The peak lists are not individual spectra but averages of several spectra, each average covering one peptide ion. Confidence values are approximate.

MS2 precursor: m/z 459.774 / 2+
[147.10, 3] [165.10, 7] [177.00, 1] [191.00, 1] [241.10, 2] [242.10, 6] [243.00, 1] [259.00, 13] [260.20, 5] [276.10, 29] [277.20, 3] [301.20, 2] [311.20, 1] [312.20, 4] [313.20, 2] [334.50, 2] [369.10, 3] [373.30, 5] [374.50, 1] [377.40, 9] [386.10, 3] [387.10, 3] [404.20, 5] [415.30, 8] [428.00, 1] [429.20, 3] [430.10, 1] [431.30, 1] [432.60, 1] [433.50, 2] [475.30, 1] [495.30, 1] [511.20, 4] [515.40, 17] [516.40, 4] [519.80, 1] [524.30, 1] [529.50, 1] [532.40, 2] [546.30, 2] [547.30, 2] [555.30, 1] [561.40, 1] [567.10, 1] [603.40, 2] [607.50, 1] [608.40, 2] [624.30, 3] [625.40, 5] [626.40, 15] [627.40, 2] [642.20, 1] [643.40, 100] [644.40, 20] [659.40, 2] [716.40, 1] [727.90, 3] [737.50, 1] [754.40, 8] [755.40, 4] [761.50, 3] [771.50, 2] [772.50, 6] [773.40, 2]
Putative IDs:
* FQQAALLK (prob. 99%)
PTMs: none
Elemental formula: C43H71N11O11
Theoretical neutral mass: 917.5335 Da
Intensity explained: 70%
Cleavages seen: 6 of 7
Source protein: Proliferating cell nuclear antigen (pcn1, Q03392)
Location: 6-13
Protein's organism: Schizosaccharomyces pombe
Order not shown by the fragments: none
What each peak is: 147.10 = y(1), 242.10 = y(2)-H2O, 259.00 = b(2)-NH3, 260.20 = y(2), 276.10 = b(2), 373.30 = y(3), 404.20 = b(3), 515.40 = y(5), 516.40 = y(5) isotope, 546.30 = b(5), 625.40 = y(6)-H2O, 626.40 = y(6)-NH3, 627.40 = y(6)-NH3 isotope, 643.40 = y(6), 644.40 = y(6) isotope, 754.40 = b(7)-H2O, 771.50 = y(7), 772.50 = b(7), 773.40 = b(7) isotope

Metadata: This sample is of Schizosaccharomyces pombe origin. Frag. method: CID. The fragment scans are low resolution (about ±0.5 m/z).